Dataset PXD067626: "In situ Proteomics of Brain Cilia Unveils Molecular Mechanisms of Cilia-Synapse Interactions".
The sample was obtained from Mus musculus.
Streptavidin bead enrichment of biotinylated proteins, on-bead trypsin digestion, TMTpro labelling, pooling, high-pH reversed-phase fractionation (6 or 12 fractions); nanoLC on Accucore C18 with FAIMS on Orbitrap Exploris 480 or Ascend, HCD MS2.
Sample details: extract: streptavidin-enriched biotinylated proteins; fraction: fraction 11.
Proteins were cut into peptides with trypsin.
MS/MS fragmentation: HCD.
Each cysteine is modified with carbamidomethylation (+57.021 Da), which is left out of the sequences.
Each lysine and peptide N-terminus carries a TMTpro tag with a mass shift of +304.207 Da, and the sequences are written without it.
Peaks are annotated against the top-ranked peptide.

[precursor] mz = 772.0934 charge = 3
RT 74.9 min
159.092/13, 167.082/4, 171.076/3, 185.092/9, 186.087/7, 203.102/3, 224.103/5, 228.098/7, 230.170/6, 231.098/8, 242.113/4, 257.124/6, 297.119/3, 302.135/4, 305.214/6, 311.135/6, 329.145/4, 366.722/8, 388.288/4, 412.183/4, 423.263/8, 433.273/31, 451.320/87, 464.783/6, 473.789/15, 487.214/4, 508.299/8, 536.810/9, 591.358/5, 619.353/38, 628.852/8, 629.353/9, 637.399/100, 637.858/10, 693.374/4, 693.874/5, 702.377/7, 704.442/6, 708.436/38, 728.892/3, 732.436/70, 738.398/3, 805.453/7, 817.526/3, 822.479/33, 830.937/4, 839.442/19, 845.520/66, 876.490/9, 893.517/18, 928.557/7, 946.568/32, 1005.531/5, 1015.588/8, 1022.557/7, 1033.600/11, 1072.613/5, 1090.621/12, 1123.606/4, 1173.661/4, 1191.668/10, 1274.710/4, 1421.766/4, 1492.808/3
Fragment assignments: y2 (637.399) | y1 (451.320) | b3 (732.436) | b4 (845.520) | y3 (708.436) | b2 (619.353) | y4 (822.479) | b5 (946.568) | b1 (433.273) | y5 (893.517) | W immonium (159.092) | b7 (1090.621) | b6 (1033.600) | b8 (1191.668) | y5-17 (876.490) | internal TT-18 (185.092) | internal TE (231.098) | b6-18 (1015.588) | b5-18 (928.557) | internal AN (186.087) | y6 (1022.557) | y4-17 (805.453) | internal ANA (257.124) | a3 (704.442) | cleaved tag (305.214) | b7-18 (1072.613) | y6-17 (1005.531) | a2 (591.358) | y7 (1123.606) | internal TEA (302.135) | b10 (1421.766) | b9-18 (1274.710) | b8-18 (1173.661) | internal TT (203.102) | b11 (1492.808) | a4 (817.526)
Possible peptides: {"QWLLTSGTTEANAWK": "99%"}
Molecular formula: C93[13C]14H166N22[15N]4O30; Calculated mass: 2313.2614 Da; Precursor mass error: -1.3 ppm; Explained intensity: 79%; Backbone bonds with an ion: 14 of 14; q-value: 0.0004; Source protein: Streptavidin (P22629); Species: Streptomyces avidinii; Precursor neutral mass: 2313.258 Da